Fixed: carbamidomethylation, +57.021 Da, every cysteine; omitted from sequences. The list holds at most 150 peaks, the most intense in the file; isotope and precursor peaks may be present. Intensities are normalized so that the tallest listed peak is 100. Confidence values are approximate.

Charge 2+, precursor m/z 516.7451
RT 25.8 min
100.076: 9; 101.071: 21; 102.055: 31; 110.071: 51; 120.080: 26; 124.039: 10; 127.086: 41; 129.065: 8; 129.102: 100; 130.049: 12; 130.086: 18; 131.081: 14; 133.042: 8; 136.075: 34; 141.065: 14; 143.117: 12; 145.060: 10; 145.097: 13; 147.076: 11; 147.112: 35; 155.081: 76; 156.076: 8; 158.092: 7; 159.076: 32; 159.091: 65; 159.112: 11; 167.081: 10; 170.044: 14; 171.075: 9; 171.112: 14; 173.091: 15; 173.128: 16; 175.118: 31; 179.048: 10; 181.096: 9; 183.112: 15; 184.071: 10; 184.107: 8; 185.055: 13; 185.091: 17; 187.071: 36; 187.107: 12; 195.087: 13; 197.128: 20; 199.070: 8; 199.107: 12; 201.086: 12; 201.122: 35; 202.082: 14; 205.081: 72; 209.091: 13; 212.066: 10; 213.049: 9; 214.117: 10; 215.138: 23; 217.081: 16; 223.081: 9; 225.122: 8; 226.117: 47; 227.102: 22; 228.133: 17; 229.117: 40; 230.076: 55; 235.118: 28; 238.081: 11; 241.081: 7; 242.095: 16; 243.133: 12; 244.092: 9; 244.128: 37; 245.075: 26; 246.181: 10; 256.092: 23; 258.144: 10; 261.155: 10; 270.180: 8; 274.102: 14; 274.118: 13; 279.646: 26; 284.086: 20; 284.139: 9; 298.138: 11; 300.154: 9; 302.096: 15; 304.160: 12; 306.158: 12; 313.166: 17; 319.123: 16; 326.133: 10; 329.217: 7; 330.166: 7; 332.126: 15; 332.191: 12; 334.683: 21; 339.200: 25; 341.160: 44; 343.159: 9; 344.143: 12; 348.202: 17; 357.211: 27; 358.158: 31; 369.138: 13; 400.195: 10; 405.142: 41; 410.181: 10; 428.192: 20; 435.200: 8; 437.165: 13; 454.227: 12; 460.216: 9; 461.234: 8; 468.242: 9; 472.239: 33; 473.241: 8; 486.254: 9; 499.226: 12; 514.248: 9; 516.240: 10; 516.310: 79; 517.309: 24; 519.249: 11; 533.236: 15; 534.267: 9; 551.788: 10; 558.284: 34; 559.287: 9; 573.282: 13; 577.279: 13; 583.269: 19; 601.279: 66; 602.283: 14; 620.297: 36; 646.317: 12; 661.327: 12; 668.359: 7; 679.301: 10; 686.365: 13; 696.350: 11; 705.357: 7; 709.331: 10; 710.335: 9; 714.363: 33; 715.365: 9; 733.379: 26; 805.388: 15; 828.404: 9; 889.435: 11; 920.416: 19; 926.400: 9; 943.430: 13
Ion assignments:
y2	205.081
y3	319.123
b2	244.128
b3	357.211
b4	472.239
b5	601.279
b6	714.363
b7	828.404
b8	943.430
y2-H2O	187.071
y3-NH3	302.096
b2-H2O	226.117
b2-NH3	227.102
b3-H2O	339.200
b4-H2O	454.227
b5-H2O	583.269
b6-H2O	696.350
b8-NH3	926.400
a3	329.217
a5	573.282
a6	686.365
IND internal	343.159
LDE internal	358.158
KLDE internal	486.254
imm(E)	102.055
b4 isotope	473.241
b5 isotope	602.283
b6 isotope	715.365
Suggested sequence: DKLDEINDA (confident, 99%)
PTMs: none
Elemental formula: C42H69N11O19
Calculated monoisotopic mass: 1031.4771 Da
Bond coverage: 7 of 8
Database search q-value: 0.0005
Measured neutral mass: 1031.476 Da
Peptide ends: one end was not made by the enzyme
Order not fixed by the main ion series: D1-K2

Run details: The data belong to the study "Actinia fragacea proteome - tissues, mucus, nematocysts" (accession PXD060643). Sample species: Actinia fragacea. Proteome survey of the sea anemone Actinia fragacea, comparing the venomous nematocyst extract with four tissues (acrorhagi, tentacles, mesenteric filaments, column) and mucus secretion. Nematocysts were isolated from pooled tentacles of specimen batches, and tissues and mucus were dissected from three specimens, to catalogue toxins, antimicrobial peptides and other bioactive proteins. Sample details: extract: SDT buffer protein extract, trypsin digest. The sample was digested using trypsin. Data were collected with HCD fragmentation on Q Exactive HF.